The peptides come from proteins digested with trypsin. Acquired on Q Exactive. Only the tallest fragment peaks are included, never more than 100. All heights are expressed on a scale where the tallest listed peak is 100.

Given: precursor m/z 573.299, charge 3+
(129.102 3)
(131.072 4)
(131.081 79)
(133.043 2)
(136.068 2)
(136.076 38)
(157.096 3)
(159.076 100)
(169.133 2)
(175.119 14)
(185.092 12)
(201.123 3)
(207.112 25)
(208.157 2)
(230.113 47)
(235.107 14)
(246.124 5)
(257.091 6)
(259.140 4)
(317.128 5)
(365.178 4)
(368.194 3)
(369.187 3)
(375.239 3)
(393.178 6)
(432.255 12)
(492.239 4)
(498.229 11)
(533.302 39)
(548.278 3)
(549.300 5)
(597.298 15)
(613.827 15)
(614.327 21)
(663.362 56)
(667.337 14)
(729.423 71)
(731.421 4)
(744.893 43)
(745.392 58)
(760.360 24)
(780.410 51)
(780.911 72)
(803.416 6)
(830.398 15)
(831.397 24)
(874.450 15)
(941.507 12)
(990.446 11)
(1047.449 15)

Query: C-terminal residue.
R, that is, arginine.

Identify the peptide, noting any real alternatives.
1) SAAYVERPDPVTGVTR (0.99)

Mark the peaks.
b2	159.076
a2	131.081
y14^2+ 13C	780.911
y7	729.423
y13^2+ 13C	745.392
y12^2+	663.362
y14^2+	780.410
b3	230.113
y13^2+	744.893
y5	533.302
imm(Y)	136.076
internal-AY-28	207.112
b7-17	760.360
y11^2+ 13C	614.327
y11^2+	613.827
y1	175.119
internal-AY	235.107
y9	941.507
y4	432.255
internal-ERPD	498.229
b4	393.178
y10^2+	549.300
b5	492.239
y2-17	259.140
internal-YVER	548.278
internal-RPD	369.187
internal-GV-28	129.102
internal-VT	201.123
internal-GV	157.096